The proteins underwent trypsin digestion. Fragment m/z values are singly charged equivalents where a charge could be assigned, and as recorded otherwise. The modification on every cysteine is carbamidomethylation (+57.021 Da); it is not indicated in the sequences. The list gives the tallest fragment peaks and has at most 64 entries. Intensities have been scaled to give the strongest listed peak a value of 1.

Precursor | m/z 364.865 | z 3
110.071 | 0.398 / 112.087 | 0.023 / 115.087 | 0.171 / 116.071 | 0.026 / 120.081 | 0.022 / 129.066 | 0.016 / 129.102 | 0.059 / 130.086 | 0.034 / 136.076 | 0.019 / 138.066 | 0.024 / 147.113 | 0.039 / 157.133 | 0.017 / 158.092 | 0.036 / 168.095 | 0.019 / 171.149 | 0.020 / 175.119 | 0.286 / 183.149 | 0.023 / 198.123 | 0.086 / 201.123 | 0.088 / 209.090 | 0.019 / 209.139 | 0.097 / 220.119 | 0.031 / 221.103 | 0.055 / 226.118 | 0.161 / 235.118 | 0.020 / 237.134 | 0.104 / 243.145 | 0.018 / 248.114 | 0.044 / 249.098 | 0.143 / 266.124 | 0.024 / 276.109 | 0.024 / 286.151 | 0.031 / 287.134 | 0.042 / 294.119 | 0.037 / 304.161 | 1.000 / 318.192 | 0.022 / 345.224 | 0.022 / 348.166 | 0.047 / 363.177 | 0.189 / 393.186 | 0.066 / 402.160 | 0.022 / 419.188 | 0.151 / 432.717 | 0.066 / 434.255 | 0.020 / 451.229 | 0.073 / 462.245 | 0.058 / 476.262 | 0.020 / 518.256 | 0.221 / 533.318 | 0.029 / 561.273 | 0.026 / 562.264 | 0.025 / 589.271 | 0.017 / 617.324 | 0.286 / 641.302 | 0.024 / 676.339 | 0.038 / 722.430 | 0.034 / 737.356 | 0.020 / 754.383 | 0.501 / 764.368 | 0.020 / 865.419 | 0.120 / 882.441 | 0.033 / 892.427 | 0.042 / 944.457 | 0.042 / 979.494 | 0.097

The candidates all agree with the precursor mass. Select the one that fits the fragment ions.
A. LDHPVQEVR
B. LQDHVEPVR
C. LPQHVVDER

The answer is C. Ion types: b and y; matched: 2 for A, 2 for B and 9 for C.

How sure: firm, 99%
Ions assigned:
imm H 110.071
imm R-NH3 112.087
y1-NH3 158.092
y1 175.119
a2 183.149
internal PQ-CO 198.123
internal HV-CO 209.139
internal PQ 226.118
internal HV 237.134
internal QH 266.124
y2-H2O 286.151
y2-NH3 287.134
y2 304.161
internal PQH 363.177
y3-NH3 402.160
y3 419.188
y7-H2O 2+ 432.717
b8-NH3 2+ 451.229
internal PQHV 462.245
b4 476.262
y4 518.256
y5 617.324
internal PQHVVD 676.339
y6-NH3 737.356
y6 754.383
y7-NH3 865.419
y7 882.441
y8 979.494